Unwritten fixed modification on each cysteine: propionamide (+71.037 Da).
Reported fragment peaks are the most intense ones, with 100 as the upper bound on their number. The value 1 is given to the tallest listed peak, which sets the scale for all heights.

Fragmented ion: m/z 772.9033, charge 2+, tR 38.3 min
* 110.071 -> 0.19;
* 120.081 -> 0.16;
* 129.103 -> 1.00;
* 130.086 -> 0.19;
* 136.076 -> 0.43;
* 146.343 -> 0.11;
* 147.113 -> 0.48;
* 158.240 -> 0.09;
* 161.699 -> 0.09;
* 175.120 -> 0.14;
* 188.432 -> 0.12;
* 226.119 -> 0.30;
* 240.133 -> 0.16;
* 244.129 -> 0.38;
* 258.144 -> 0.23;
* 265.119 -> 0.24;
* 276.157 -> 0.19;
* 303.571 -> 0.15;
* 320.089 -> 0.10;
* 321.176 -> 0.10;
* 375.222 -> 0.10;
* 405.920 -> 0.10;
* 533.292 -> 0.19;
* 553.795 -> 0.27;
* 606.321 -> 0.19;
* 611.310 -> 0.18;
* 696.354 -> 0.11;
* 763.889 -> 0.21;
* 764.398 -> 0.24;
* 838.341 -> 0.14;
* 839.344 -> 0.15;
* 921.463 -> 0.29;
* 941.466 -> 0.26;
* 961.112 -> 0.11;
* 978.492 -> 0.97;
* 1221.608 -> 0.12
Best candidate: [-17.0265]-QLVDKGPQYGTVEK (near certain)
Modified residues: cyclisation to pyroglutamate on the N-terminus
Monoisotopic mass: 1543.7882 Da
Precursor mass error: +2.5 ppm
Bond coverage: 9 of 13
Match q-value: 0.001
Organism: Bos taurus
Neutral mass: 1543.792 Da
Residues whose order the peaks leave open: Q1-V3, P7-Q8, G10-T11
Labelled peaks: y1 at 147.113, y2 at 276.157, y3 at 375.222, y5 at 533.292, y6 at 696.354, y8 at 921.463, y9 at 978.492, y10(2+) at 553.795, y11 at 1221.608, y11(2+) at 611.310, y1-H2O at 129.103, y1-NH3 at 130.086, y2-H2O at 258.144, b6-H2O at 606.321, precursor-H2O(2+) at 763.889, precursor-NH3(2+) at 764.398, PQ internal at 226.119, DK internal at 244.129, immonium Y at 136.076

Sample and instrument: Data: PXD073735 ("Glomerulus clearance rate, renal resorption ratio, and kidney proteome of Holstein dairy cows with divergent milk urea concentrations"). Sample: Bos taurus. Conditions of this sample: strain: German Holstein; material: kidney cortex and medulla; medium: total mixed ration, 15% crude protein. The proteins were cleaved with trypsin. What were the spectra measured on? Q Exactive HF.